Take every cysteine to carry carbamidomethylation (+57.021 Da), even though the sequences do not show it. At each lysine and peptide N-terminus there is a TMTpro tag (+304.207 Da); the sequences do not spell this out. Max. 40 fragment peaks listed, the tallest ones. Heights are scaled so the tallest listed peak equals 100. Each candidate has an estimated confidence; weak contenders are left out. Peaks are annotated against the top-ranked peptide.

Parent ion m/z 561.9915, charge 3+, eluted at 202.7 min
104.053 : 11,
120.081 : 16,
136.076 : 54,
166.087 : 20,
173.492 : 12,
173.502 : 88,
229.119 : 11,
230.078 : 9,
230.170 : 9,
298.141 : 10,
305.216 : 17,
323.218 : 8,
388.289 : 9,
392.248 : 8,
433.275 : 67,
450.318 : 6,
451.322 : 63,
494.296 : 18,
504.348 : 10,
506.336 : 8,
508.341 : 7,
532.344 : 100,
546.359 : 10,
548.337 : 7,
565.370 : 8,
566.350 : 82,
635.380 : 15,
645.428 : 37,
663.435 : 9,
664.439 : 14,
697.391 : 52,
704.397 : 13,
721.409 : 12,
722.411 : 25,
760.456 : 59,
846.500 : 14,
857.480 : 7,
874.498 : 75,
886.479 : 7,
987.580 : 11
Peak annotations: 451.322 y1+; 566.350 y2+; 697.391 y3+; 433.275 b1+; 532.344 b2+; 645.428 b3+; 760.456 b4+; 874.498 b5+; 987.580 b6+; 548.337 y2-H2O+; 857.480 b5-NH3+; 504.348 a2+; 846.500 a5+; 229.119 internal-LD; 230.078 internal-DN; 104.053 M immonium; 305.216 whole tag
ID: QVLDNLMDK
Assignment confidence: 99%
Monoisotopic mass: 1682.9522 Da
Backbone bonds with an ion: 8 of 8
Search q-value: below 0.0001
Protein match: Ras association (RalGDS/AF-6) and pleckstrin homology domains 1 (Raph1, F2Z3U3)
Residues: 296-304
Order not shown by the fragments: none

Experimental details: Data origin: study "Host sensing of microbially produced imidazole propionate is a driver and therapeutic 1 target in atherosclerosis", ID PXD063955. Taxonomy: Mus musculus. The proteins underwent trypsin digestion. Spectra were recorded on Orbitrap Fusion using HCD fragmentation.